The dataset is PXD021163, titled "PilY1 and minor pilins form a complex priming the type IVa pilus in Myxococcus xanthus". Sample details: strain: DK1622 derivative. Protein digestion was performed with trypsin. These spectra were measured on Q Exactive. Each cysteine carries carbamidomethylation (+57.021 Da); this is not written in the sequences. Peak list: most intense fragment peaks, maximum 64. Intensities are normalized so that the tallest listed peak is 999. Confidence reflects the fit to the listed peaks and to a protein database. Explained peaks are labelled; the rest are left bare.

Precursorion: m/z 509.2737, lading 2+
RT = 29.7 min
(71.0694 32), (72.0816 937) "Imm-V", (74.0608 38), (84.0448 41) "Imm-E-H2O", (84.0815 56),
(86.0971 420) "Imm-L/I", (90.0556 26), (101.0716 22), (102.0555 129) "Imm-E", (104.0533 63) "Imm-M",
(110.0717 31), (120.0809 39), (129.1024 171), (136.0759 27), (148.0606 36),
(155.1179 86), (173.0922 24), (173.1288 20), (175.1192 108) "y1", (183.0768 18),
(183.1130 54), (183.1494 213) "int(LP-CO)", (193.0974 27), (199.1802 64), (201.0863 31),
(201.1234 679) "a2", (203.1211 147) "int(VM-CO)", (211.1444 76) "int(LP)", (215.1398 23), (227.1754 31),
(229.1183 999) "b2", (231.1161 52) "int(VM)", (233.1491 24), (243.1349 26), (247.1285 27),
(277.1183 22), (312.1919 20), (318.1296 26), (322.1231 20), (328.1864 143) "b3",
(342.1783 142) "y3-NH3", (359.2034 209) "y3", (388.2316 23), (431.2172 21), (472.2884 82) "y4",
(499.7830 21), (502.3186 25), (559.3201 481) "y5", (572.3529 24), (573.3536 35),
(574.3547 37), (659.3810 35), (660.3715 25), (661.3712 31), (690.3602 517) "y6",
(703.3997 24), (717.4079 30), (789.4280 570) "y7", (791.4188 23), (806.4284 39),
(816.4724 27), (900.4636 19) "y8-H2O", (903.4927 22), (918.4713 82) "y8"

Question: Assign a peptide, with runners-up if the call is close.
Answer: VEVMSLPSR
Est. probability: 0.99

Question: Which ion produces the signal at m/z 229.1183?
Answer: The ion at m/z 229.1183 is b2, corresponding to the first 2 residues (VE), charge 1+.

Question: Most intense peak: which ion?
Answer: m/z 229.1183 is labelled b2, which refers to the first 2 residues (VE), charge 1+.

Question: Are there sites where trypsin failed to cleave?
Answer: Zero.